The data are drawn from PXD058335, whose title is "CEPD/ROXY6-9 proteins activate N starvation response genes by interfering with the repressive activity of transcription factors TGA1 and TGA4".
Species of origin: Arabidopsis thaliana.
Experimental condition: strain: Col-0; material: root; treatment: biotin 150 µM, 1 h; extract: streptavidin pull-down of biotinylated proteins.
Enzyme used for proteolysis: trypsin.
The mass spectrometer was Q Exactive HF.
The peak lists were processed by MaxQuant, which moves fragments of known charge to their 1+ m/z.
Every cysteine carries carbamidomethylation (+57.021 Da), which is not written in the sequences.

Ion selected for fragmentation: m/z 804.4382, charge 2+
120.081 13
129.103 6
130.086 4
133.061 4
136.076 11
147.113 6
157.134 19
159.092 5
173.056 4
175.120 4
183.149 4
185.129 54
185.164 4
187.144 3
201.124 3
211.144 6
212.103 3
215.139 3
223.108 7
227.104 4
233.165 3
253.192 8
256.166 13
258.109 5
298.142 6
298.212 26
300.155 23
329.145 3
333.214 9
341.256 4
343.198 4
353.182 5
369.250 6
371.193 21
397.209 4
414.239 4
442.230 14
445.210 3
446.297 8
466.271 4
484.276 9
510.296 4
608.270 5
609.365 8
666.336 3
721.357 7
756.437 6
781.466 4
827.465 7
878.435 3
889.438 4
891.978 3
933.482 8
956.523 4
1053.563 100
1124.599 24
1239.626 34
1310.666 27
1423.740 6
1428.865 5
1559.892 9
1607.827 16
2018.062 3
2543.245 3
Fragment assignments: 1053.56 (y9+) | 185.13 (b2+) | 1239.63 (y11+) | 1310.67 (y12+) | 298.21 (b3+) | 1124.60 (y10+) | 300.16 (internal LAD) | 371.19 (internal ALAD) | 157.13 (a2+) | 256.17 (internal ALA) | 120.08 (immonium F) | 136.08 (immonium Y) | 333.21 (y3+) | 484.28 (b5+) | 609.37 (y5+) | 446.30 (y4+) | 827.47 (y7+) | 721.36 (internal PEAFYI) | 147.11 (y1+) | 756.44 (y6+) | 298.14 (internal APE) | 129.10 (y1-H2O+) | 369.25 (b4+) | 1423.74 (y13+) | 258.11 (internal ADA) | 608.27 (internal PEAFY) | 466.27 (b5-H2O+) | 130.09 (y1-NH3+) | 227.10 (internal PE) | 414.24 (y7++) | 341.26 (a4+) | 201.12 (internal IS) | 445.21 (internal PEAF)
ID: LALADAPEAFYISVK [secure]
Chemical formula: C76H118N16O22 | Precursor mass error: +0.7 ppm | Share of listed intensity explained: 75% | Backbone bonds with an ion: 11 of 14 | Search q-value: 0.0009